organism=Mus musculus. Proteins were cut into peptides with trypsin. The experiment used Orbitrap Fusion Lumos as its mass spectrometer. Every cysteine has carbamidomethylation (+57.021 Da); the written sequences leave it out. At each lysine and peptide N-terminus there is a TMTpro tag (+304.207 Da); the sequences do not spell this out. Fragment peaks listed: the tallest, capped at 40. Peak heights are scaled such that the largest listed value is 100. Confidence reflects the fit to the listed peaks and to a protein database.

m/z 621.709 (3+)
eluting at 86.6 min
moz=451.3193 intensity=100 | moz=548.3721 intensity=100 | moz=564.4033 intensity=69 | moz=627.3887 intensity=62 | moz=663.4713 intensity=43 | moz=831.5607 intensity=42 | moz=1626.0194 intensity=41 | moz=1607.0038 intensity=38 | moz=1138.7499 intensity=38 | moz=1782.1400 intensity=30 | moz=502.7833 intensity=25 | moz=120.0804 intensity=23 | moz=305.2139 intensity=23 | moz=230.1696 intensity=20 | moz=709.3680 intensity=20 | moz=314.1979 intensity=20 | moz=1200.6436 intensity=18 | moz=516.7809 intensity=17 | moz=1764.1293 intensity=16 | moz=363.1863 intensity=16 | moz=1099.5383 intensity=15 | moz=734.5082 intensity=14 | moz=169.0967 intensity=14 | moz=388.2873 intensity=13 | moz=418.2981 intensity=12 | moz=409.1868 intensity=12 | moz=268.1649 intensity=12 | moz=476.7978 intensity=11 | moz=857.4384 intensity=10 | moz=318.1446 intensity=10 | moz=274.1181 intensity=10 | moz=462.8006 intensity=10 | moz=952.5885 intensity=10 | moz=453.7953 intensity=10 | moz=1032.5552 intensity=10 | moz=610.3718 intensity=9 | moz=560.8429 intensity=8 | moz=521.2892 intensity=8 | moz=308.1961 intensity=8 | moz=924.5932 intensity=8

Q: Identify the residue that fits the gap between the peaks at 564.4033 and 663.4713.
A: It works out to 99.0680, which fits valine (V) (residue mass 99.0684).

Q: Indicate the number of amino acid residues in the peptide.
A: 11 amino acid residues.

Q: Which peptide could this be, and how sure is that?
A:
1) PRS(+79.97)PPLPAVIK, probability 99%

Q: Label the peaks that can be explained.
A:
y1+: 451.3193
y2+: 564.4033
y3+: 663.4713
y4+: 734.5082
y5+: 831.5607
y8+: 1138.7499
b3++: 363.1863
b6+: 1032.5552
b6++: 516.7809
b8+: 1200.6436
b3-H3PO4+: 627.3887
b3-H3PO4++: 314.1979
internal PA: 169.0967
internal PAV: 268.1649
internal PPL: 308.1961
tag ion: 305.2139

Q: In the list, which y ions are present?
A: y1, y2, y3, y4, y5 and y8.

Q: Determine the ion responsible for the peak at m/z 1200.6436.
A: The peak at m/z 1200.6436 comes from b8+, that is, the first 8 residues (PRSPPLPA), charge 1+.

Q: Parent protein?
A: ATPase MORC2A (Morc2a, Q69ZX6), residues 612 to 622.

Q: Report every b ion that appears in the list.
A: b3, b6 and b8.